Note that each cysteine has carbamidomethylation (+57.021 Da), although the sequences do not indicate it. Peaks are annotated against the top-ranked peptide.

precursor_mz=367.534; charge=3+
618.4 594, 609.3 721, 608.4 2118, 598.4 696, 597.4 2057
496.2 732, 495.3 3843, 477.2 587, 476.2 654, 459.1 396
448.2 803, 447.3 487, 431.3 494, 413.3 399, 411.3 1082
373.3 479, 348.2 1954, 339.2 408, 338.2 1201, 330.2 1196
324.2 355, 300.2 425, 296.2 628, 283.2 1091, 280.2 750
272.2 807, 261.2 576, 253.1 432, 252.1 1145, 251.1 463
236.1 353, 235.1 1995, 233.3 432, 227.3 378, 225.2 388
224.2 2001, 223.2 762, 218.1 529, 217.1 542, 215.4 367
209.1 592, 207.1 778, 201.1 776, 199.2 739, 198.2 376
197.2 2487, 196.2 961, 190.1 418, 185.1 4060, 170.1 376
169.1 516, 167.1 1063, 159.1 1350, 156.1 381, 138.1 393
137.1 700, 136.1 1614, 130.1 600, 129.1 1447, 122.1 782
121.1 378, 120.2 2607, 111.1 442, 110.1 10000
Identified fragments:
185.1: y1
348.2: y2
495.3: y3
608.4: y4
167.1: y1-H2O
330.2: y2-H2O
224.2: b2-H2O
338.2: b3-H2O
110.1: imm H
120.2: imm F
136.1: imm Y
496.2: y3 13C
609.3: y4 13C
Sequences that fit:
- QINHIFYR(+10) 99%
Formula: C45[13C]6H75N11[15N]4O12
Calculated mass: 1099.5802 Da
Share of listed intensity explained: 48%
Bonds covered: 4 of 7
From protein: Serine/threonine-protein phosphatase 2A 56 kDa regulatory subunit delta isoform (PPP2R5D, Q14738)
Neutral mass: 1099.580 Da

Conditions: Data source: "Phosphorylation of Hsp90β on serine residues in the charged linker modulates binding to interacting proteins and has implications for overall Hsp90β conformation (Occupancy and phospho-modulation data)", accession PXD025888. Origin (species): Homo sapiens. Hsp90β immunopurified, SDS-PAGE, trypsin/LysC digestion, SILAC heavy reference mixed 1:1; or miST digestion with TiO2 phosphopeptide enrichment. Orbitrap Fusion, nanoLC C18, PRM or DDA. Instrument = Orbitrap Fusion. Fragments were measured at unit resolution, so match them within 0.5 m/z.